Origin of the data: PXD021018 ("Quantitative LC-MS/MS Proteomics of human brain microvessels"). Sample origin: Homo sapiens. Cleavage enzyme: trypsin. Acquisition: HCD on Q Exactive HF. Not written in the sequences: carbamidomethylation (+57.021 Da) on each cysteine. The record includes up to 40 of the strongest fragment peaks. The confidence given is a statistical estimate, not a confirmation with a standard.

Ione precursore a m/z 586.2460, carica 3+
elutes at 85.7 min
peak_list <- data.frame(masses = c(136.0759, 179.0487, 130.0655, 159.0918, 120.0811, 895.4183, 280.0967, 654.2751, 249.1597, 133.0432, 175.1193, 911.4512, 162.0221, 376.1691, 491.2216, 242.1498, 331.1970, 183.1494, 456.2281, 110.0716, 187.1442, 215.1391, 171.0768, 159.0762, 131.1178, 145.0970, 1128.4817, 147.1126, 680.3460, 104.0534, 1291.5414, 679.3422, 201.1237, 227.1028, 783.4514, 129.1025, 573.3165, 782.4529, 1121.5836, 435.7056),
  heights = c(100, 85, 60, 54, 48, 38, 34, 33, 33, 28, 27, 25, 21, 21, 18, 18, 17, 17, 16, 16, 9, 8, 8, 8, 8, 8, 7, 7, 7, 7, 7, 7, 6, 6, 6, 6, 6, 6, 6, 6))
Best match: RHCAEPFTEYWTC, probability 0.99
Molecular formula: C77H105N21O23S2 | Calculated mass: 1755.7134 Da | Mass error: +1.6 ppm | Share of listed intensity explained: 54% | Backbone bonds with an ion: 6 of 12 | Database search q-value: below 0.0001 | Measured neutral mass: 1755.716 Da
Assigned peaks: 110.0716 = immonium H, 120.0811 = immonium F, 133.0432 = immonium C(cam), 136.0759 = immonium Y, 159.0918 = immonium W, 179.0487 = y1, 227.1028 = internal EP, 280.0967 = y2, 376.1691 = b6(2+), 491.2216 = b8-H2O(2+), 654.2751 = b5, 1128.4817 = b9, 1291.5414 = b10